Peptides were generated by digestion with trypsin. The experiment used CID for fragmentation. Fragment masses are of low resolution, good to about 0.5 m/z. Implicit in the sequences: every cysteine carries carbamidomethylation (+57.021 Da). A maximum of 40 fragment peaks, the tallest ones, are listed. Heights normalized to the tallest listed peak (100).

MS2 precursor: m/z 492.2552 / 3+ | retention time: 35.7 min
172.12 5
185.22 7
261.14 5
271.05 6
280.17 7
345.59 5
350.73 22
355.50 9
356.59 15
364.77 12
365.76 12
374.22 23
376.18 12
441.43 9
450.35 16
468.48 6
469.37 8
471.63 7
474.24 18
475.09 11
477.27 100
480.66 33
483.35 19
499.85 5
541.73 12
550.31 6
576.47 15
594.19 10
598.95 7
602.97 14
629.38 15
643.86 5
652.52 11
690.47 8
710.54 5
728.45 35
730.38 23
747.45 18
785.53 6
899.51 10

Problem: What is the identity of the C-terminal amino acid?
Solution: Lysine, i.e. K.

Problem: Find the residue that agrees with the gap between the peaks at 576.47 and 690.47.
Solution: The residue matching the gap of 114.00 is asparagine (N), residue mass 114.04.

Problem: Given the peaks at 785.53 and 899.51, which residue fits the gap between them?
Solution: The peaks are 113.98 apart, matching asparagine (N) with residue mass 114.04.

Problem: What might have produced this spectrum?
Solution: GNVKETVGNVTDNK (confidence 99%)

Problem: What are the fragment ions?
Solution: 261.14 is y2; 376.18 is y3; 477.27 is y4; 576.47 is y5; 690.47 is y6; 747.45 is y7; 374.22 is y7^2; 474.24 is y9^2; 602.97 is y11^2; 652.52 is y12^2; 172.12 is b2; 271.05 is b3; 629.38 is b6; 728.45 is b7; 364.77 is b7^2; 785.53 is b8; 899.51 is b9; 450.35 is b9^2; 499.85 is b10^2; 550.31 is b11^2; 730.38 is y7-17; 441.43 is b9-18^2; 598.95 is b12-18^2

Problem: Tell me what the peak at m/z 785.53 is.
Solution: The identity of the m/z 785.53 peak is b8: the first 8 residues (GNVKETVG), charge 1+.

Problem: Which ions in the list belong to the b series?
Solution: b2, b3, b6, b7, b8, b9, b10 and b11.

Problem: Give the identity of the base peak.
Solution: The signal at m/z 477.27 corresponds to y4, namely the last 4 residues (TDNK), charge 1+.

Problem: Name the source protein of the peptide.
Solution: UPF0337 protein SAV1625 (SAV1625, Q99TM4), residues 12 to 25 (shared; other genes: 1).